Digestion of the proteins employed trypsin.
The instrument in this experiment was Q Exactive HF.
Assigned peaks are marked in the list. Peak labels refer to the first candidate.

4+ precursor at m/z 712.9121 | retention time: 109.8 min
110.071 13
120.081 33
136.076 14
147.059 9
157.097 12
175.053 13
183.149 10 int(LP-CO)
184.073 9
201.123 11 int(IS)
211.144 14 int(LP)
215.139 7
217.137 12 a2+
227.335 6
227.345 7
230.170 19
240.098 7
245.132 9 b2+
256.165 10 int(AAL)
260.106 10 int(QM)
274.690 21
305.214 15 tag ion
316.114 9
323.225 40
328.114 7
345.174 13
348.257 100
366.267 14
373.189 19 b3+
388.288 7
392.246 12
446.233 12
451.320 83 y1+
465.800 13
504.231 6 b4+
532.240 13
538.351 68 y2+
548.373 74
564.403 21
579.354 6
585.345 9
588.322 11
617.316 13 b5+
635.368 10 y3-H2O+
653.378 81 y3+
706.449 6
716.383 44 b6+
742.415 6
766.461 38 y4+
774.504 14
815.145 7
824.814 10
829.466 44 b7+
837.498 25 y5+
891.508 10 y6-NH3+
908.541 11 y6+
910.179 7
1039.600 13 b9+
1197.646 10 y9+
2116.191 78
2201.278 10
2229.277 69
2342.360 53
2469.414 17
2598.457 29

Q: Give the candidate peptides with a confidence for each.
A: MLQMLVLPLIISSLVTGMAALDSK[TMTpro]
Estimated probability: 0.99
Close rivals: none

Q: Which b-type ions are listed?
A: b2, b3, b4, b5, b6, b7 and b9.

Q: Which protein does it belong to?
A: Excitatory amino acid transporter 1 (Slc1a3, P24942), residues 91 to 114.

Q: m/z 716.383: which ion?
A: What appears at m/z 716.383 is b6+, namely the first 6 residues (MLQMLV), charge 1+.

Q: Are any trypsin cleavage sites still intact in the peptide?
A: Count: 0.